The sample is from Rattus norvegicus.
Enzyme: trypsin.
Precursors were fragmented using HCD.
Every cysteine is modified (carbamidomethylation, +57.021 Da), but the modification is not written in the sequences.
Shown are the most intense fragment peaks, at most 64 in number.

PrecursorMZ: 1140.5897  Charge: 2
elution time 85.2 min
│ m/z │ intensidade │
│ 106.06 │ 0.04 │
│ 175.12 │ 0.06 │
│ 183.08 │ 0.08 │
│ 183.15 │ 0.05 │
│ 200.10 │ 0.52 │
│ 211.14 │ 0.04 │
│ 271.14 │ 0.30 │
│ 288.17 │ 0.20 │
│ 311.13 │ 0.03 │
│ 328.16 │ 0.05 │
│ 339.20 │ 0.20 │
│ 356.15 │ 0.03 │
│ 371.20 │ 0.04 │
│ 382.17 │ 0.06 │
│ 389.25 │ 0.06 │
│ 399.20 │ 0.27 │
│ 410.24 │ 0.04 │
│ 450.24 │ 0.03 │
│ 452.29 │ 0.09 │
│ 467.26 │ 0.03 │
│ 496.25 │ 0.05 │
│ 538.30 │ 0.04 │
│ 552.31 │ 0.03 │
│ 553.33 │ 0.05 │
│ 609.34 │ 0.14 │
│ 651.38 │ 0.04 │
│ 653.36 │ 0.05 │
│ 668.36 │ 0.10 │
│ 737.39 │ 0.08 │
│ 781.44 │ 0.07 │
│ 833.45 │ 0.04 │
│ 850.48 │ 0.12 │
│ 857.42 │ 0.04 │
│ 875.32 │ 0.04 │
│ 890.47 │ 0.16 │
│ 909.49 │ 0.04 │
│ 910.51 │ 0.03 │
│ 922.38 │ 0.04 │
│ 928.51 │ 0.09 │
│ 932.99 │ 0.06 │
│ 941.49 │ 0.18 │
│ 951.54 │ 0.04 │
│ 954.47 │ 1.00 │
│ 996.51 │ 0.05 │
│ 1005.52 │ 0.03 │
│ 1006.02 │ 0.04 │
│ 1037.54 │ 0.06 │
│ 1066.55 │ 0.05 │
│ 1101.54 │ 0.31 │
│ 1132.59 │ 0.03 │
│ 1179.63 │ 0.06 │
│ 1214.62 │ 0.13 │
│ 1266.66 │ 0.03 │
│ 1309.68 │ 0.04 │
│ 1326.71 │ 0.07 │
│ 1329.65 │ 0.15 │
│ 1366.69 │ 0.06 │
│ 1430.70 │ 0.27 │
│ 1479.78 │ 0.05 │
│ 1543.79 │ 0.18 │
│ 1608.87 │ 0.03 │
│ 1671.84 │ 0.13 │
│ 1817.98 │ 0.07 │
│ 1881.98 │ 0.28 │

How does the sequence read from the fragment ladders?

Precursor record: m/z 1140.5897 | charge 2+ | neutral mass 2279.165 Da.

The y ladder begins at 19.018 (water plus a proton) and is read from the C-terminus:
y1 175.12: +156.10 = R
y3 389.25: +214.13 = a gap that may be L/I + T (this step gives no order)
y4 552.31: +163.06 = Y
y5 653.36: +101.05 = T
y7 857.42: +204.06 = a gap that may be G + M(+15.99) (this step gives no order)
y8 954.47: +97.05 = P
y9 1101.54: +147.07 = F
y10 1214.62: +113.08 = L/I
y11 1329.65: +115.03 = D
y12 1430.70: +101.05 = T
y13 1543.79: +113.09 = L/I
y14 1671.84: +128.05 = Q
y16 1881.98: +210.14 = a gap that may be L/I + P (this step gives no order)
From the last y ion to the intact peptide (MH+): 398.19 = an open gap

b series, read from the N-terminus, starting from a proton (1.007):
b2 200.10: +199.09 = a gap that may be A + Q (this step gives no order)
b3 271.14: +71.04 = A
b4 399.20: +128.06 = Q
b5 496.25: +97.05 = P
b6 609.34: +113.09 = L/I
b7 737.39: +128.05 = Q
b8 850.48: +113.09 = L/I
b10 1066.55: +216.07 = a gap that may be D + T, or E + S (this step gives no order)
b11 1179.63: +113.08 = L/I
b12 1326.71: +147.08 = F

From these steps alone: [199.09]AQPLQLTDLFP[204.06]TY[214.13]R. I and L are not distinguished.

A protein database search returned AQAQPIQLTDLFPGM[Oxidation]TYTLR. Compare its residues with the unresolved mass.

The gap of 199.09 is AQ, calculated 199.096.
The gap of 204.06 is GM[Oxidation], calculated 204.057.
The gap of 214.13 is TL, calculated 214.132.
Its calculated mass is 2279.162 Da, and the precursor gives 2279.165.

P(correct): 0.99
Assigned peaks:
175.12 → y1
183.08 → b2-NH3
183.15 → int(PI-CO)
200.10 → b2
211.14 → int(PI)
271.14 → b3
328.16 → int(QAQ)
339.20 → int(QPI)
371.20 → a4
382.17 → b4-NH3
389.25 → y3
399.20 → b4
410.24 → int(AQPI)
452.29 → int(PIQL)
467.26 → int(QPIQ)
496.25 → b5
552.31 → y4
553.33 → int(PIQLT)
609.34 → b6
653.36 → y5
668.36 → int(PIQLTD)
737.39 → b7
833.45 → b8-NH3
850.48 → b8
857.42 → y7
890.47 → y8-CH4SO
909.49 → y16-CH4SO 2+
941.49 → y16 2+
954.47 → y8
996.51 → y17-H2O 2+
1005.52 → y17 2+
1006.02 → y17 2+ isotope
1037.54 → y9-CH4SO
1066.55 → b10
1101.54 → y9
1179.63 → b11
1214.62 → y10
1309.68 → b12-NH3
1326.71 → b12
1329.65 → y11
1430.70 → y12
1479.78 → y13-CH4SO
1543.79 → y13
1671.84 → y14
1817.98 → y16-CH4SO
1881.98 → y16